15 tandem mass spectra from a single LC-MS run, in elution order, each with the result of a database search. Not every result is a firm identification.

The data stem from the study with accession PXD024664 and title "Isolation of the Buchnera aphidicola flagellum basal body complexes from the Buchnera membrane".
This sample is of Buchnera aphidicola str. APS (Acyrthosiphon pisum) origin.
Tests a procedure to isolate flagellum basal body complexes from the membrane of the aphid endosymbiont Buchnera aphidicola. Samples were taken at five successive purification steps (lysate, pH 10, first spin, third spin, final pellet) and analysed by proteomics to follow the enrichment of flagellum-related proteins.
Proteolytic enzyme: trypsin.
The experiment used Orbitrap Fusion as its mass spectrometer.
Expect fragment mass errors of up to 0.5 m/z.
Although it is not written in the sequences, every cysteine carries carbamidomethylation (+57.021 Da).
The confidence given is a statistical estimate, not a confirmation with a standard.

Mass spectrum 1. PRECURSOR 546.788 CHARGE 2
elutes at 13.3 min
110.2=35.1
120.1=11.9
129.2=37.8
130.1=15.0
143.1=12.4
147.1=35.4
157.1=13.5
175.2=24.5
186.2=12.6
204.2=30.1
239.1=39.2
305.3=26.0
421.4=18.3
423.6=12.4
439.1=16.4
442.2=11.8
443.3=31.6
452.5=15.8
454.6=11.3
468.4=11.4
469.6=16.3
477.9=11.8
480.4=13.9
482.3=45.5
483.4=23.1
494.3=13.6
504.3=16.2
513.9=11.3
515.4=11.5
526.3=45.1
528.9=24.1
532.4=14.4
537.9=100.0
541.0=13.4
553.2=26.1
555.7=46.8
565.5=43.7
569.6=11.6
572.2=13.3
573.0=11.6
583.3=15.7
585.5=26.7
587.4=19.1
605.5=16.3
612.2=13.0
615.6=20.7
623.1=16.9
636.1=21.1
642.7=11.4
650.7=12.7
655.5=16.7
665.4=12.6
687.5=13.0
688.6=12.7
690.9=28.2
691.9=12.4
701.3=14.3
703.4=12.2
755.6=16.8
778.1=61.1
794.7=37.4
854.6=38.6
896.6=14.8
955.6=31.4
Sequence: unknown

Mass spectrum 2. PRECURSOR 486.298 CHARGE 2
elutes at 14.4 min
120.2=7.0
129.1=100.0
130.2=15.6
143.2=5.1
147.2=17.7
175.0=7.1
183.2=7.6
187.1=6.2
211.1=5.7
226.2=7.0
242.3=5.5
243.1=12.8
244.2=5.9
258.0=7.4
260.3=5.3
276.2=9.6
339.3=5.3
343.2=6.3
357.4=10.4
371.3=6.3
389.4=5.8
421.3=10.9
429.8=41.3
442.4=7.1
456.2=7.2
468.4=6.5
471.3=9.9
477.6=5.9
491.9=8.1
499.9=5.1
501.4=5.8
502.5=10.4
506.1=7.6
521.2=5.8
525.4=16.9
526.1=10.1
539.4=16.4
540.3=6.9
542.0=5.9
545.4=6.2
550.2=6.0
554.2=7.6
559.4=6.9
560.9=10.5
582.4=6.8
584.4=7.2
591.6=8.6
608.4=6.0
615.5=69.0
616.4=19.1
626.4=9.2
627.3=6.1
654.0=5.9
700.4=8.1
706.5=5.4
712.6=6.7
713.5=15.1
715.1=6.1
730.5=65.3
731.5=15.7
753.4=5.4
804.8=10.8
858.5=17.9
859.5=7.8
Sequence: IKDINQLK (confidence 98%)
Formula: C43H78N12O13; Calculated monoisotopic mass: 970.5811 Da; Order not fixed by the main ion series: none
Assigned peaks:
129.1 → y1-H2O
147.2 → y1
260.3 → y2
339.3 → b3-H2O
371.3 → y3-NH3
429.8 → y7 2+
442.4 → a4
502.5 → y4
584.4 → b5
615.5 → y5
616.4 → y5 iso1
713.5 → y6-NH3
730.5 → y6
731.5 → y6 iso1
858.5 → y7
859.5 → y7 iso1

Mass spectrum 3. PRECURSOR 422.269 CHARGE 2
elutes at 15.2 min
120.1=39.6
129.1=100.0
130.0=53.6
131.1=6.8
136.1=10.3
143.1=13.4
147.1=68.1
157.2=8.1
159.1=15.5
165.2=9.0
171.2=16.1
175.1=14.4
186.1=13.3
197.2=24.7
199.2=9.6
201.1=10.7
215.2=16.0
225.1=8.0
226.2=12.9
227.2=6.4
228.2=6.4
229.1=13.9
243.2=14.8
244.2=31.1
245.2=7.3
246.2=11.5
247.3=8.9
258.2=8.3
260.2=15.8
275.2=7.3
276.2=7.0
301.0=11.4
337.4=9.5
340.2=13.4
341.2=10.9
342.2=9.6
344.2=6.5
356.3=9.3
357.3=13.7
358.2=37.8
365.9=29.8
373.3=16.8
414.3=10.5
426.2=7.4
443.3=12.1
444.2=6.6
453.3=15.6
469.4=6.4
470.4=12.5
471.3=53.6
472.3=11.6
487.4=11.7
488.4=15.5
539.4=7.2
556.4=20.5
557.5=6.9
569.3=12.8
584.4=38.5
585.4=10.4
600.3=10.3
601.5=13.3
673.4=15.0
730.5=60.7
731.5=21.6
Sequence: LKDINLK (confidence 60%); else something unlisted (confidence 40%)
Assigned peaks:
129.1 → y1-H2O
147.1 → y1
225.1 → b2-NH3
243.2 → y2-NH3
244.2 → y4 2+
260.2 → y2
340.2 → b3-NH3
356.3 → y3-H2O
357.3 → b3
365.9 → y6 2+
453.3 → b4-NH3
469.4 → y4-H2O
470.4 → b4
487.4 → y4
584.4 → b5
585.4 → b5 iso1
730.5 → y6
731.5 → y6 iso1

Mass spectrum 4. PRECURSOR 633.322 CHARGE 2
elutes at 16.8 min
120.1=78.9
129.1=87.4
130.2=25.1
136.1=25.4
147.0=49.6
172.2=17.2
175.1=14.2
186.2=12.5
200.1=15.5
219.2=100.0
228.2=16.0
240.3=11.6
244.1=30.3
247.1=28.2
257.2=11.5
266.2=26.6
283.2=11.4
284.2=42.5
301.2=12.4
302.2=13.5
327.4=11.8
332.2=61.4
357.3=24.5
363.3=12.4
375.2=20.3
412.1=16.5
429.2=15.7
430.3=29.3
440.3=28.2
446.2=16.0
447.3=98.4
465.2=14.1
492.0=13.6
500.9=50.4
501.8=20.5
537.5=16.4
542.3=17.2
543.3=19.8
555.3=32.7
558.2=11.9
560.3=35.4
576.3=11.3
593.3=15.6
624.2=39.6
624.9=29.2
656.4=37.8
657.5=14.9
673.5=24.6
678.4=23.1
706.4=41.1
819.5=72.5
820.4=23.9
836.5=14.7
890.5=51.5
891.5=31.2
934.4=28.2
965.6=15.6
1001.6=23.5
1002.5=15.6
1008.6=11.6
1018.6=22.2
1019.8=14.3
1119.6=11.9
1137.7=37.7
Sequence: unknown

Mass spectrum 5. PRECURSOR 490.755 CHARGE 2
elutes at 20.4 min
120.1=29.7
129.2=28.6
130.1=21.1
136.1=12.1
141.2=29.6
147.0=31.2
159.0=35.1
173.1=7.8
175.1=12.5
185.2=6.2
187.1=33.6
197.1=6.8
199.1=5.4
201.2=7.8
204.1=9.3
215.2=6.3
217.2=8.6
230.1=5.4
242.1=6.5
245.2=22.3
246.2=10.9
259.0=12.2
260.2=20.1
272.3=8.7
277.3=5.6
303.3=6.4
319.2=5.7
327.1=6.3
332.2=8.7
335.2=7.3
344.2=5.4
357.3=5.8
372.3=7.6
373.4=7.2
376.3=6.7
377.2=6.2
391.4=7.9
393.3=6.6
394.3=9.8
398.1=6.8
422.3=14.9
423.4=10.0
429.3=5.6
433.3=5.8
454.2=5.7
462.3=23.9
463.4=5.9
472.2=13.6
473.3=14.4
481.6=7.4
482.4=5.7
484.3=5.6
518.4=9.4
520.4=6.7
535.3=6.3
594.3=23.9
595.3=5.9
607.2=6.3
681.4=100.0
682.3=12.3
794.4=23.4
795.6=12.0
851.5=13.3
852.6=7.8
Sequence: GEISGNYLK (confidence 98%)
Formula: C43H69N11O15; Calculated monoisotopic mass: 979.4975 Da; Order not fixed by the main ion series: G5-Y7
Assigned peaks:
129.2 → y1-H2O
136.1 → Y immonium
147.0 → y1
159.0 → a2
187.1 → b2
242.1 → y2-H2O
260.2 → y2
272.3 → a3
462.3 → y8 2+
594.3 → y5
595.3 → y5 iso1
681.4 → y6
682.3 → y6 iso1
794.4 → y7
795.6 → y7 iso1

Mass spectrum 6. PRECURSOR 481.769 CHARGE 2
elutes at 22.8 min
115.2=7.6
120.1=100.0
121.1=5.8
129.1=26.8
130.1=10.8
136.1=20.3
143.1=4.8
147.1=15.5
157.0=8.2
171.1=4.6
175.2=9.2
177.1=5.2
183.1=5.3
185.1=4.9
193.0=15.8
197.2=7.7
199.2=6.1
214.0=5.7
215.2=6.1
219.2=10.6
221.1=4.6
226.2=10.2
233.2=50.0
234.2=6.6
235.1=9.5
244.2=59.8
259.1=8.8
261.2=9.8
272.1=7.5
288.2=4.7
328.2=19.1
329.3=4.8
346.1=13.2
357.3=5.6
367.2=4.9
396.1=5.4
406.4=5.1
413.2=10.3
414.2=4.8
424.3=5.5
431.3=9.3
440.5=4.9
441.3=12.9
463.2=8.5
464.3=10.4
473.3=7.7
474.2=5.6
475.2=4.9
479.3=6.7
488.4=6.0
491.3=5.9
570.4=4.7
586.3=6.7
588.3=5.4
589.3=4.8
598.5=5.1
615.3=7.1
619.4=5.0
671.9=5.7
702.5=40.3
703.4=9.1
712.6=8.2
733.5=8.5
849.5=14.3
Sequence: LFSGNSIPK (confidence 95%)
Formula: C44H71N11O13; Calculated monoisotopic mass: 961.5233 Da; Order not fixed by the main ion series: G4-S6
Assigned peaks:
120.1 → F immonium
129.1 → y1-H2O
147.1 → y1
226.2 → y2-H2O
233.2 → a2
244.2 → y2
261.2 → b2
357.3 → y3
491.3 → a5
588.3 → b6-H2O
615.3 → y6
702.5 → y7
703.4 → y7 iso1
849.5 → y8

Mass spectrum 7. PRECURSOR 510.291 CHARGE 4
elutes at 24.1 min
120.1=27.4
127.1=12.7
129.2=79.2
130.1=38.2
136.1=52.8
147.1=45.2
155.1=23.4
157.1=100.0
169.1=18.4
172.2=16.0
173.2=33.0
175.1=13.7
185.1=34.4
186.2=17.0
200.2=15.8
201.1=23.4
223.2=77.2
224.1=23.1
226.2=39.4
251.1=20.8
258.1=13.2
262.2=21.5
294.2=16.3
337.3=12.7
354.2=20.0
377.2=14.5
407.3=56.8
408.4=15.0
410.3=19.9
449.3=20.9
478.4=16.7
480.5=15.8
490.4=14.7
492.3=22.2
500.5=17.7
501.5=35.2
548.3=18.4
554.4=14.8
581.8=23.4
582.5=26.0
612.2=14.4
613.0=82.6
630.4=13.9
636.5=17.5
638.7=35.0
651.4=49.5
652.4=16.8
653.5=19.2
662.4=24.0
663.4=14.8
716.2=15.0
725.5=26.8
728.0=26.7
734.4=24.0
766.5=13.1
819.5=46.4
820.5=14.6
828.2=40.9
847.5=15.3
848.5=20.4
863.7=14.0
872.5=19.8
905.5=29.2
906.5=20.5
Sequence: unassigned

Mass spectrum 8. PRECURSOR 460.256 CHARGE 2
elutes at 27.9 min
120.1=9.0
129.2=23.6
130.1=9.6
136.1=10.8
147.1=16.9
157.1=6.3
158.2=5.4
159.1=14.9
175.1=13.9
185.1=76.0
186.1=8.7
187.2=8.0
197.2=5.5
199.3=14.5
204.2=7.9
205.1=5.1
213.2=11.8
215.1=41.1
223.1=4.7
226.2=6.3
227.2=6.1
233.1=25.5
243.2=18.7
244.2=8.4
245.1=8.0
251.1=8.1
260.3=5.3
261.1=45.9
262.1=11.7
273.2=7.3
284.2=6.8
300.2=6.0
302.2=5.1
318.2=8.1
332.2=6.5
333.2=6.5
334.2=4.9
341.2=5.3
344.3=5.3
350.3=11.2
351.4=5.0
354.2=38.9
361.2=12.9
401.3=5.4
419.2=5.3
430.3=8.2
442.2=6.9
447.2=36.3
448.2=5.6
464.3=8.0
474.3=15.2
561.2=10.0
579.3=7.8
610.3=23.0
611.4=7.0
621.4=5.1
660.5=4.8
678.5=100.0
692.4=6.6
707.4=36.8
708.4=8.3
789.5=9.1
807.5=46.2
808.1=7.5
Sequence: VIPYWNK (confidence 90%)
Formula: C46H66N10O10; Calculated monoisotopic mass: 918.4963 Da; Order not fixed by the main ion series: V1-I2
Assigned peaks:
129.2 → y1-H2O
136.1 → Y immonium
147.1 → y1
159.1 → W immonium
185.1 → a2
213.2 → b2
243.2 → y2-H2O
261.1 → y2
354.2 → y5 2+
430.3 → y3-NH3
447.2 → y3
448.2 → y3 iso1
610.3 → y4
611.4 → y4 iso1
707.4 → y5
708.4 → y5 iso1

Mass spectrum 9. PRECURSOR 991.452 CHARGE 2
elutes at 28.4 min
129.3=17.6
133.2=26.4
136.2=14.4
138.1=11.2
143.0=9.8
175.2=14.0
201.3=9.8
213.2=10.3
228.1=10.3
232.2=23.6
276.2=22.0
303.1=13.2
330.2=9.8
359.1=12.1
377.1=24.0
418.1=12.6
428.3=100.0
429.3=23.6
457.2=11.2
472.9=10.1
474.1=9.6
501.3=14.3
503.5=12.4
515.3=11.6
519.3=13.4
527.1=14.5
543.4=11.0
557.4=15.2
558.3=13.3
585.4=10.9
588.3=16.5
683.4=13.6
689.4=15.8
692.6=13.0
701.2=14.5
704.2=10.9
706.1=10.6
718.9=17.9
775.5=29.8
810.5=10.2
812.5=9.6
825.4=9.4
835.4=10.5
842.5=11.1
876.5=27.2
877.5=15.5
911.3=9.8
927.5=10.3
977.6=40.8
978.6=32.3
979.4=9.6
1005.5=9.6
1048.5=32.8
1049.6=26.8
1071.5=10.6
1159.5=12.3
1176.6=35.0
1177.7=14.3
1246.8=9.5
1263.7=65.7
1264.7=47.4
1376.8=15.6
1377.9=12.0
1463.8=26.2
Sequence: no reliable match

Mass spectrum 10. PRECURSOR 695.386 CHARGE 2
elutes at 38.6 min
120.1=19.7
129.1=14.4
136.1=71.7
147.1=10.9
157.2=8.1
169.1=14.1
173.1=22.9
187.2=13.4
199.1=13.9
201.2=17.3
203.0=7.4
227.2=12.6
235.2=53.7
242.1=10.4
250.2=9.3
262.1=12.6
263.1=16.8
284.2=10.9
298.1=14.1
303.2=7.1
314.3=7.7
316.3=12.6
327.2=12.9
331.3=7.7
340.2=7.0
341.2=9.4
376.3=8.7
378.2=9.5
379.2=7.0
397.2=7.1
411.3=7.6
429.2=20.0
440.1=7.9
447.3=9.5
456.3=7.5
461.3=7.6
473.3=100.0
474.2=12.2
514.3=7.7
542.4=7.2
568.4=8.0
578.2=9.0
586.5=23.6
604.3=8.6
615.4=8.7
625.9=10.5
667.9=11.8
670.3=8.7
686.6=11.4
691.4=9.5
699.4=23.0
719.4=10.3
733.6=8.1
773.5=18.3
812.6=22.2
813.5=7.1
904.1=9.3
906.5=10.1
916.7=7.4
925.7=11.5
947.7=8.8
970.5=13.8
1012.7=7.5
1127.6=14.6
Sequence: YVDSLIIIPNDK (confidence 99%)
Formula: C64H104N14O20; Calculated monoisotopic mass: 1388.7551 Da; Order not fixed by the main ion series: Y1-V2
Assigned peaks:
129.1 → y1-H2O
147.1 → y1
235.2 → a2
262.1 → y2
263.1 → b2
376.3 → y3
378.2 → b3
456.3 → y4-NH3
473.3 → y4
474.2 → y4 iso1
578.2 → b5
586.5 → y5
686.6 → parent-H2O 2+
691.4 → b6
699.4 → y6
812.6 → y7
813.5 → y7 iso1
925.7 → y8
1012.7 → y9
1127.6 → y10

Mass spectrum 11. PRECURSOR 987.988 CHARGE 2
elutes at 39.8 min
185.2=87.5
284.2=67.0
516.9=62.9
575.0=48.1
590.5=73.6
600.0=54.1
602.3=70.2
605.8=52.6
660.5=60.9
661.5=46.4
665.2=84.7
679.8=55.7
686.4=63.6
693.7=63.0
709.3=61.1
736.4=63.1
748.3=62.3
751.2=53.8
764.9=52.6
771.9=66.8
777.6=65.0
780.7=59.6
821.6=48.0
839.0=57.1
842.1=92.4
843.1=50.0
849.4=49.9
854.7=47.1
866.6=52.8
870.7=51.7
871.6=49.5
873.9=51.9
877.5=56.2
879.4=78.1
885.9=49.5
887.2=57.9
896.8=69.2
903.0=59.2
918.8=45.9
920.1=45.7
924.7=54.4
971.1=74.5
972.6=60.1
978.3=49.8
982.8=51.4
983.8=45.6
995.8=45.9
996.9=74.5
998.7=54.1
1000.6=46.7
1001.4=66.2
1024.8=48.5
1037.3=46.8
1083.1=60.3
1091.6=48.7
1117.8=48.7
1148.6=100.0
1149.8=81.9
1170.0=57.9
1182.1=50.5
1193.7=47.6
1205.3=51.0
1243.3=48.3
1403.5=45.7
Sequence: unidentified

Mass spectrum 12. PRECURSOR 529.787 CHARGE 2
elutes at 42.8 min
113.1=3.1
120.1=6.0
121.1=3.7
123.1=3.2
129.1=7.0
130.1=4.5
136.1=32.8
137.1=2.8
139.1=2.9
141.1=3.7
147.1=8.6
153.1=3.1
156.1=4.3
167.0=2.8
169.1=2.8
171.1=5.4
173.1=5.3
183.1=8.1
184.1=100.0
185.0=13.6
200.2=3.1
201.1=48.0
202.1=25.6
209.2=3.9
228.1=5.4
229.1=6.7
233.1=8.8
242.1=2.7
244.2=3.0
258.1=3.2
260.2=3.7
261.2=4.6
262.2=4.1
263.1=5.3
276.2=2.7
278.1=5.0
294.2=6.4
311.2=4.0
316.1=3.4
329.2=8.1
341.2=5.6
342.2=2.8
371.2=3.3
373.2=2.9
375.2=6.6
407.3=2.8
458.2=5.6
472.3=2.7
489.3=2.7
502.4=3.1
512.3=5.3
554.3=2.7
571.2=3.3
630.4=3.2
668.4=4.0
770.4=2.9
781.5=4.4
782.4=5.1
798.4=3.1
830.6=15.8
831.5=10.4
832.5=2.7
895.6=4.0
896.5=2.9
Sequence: YNINFLFK (confidence 90%)
Formula: C53H75N11O12; Calculated monoisotopic mass: 1057.5597 Da; Order not fixed by the main ion series: Y1-N2
Assigned peaks:
120.1 → F immonium
129.1 → y1-H2O
147.1 → y1
260.2 → b2-H2O
261.2 → b2-NH3
276.2 → y2-H2O
278.1 → b2
294.2 → y2
373.2 → b3-H2O
407.3 → y3
554.3 → y4
668.4 → y5
781.5 → y6

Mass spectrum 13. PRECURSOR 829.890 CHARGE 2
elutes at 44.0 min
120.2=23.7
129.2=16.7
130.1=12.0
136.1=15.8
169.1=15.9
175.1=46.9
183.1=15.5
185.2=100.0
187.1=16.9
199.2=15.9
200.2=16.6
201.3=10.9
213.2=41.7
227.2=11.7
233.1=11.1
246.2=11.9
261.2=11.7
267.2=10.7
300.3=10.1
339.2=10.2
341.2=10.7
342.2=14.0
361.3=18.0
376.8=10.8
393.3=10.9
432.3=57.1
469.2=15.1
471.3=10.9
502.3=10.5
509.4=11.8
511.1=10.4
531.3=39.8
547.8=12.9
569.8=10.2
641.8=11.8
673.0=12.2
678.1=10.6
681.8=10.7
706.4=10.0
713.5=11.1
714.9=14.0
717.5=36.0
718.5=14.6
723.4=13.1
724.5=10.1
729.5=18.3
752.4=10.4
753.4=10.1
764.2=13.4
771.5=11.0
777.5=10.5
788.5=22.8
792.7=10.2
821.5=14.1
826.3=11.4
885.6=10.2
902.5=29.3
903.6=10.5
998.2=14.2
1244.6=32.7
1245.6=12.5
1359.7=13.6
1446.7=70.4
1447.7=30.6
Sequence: no reliable match

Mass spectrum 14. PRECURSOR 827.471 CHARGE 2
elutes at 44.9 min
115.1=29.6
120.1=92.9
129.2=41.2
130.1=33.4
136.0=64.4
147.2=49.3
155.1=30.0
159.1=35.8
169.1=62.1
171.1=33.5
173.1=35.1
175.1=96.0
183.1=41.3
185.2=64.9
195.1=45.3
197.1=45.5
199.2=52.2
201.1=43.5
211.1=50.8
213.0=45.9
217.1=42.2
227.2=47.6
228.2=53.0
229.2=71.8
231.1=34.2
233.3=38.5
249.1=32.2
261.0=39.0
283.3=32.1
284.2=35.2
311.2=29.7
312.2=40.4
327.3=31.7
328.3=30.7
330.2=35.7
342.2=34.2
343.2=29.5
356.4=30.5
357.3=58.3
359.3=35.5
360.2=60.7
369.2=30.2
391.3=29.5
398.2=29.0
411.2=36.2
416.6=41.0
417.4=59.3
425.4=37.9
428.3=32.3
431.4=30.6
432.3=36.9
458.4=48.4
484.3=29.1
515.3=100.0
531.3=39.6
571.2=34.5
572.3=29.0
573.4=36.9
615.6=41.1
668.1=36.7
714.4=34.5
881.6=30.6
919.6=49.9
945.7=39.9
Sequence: no peptide assigned

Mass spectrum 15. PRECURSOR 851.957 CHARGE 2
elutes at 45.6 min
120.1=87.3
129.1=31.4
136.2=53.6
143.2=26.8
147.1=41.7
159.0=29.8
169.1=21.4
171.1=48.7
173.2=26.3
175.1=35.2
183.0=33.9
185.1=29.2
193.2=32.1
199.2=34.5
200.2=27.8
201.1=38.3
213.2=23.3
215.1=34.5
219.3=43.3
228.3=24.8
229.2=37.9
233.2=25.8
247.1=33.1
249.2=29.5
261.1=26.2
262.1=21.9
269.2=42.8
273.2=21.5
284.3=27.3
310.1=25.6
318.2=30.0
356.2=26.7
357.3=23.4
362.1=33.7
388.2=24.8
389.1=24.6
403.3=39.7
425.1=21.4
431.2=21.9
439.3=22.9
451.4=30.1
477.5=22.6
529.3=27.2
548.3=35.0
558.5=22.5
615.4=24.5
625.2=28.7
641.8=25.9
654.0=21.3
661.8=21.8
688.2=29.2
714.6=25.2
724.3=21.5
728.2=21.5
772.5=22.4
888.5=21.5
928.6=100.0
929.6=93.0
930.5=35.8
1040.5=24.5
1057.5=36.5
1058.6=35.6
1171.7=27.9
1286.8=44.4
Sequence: unknown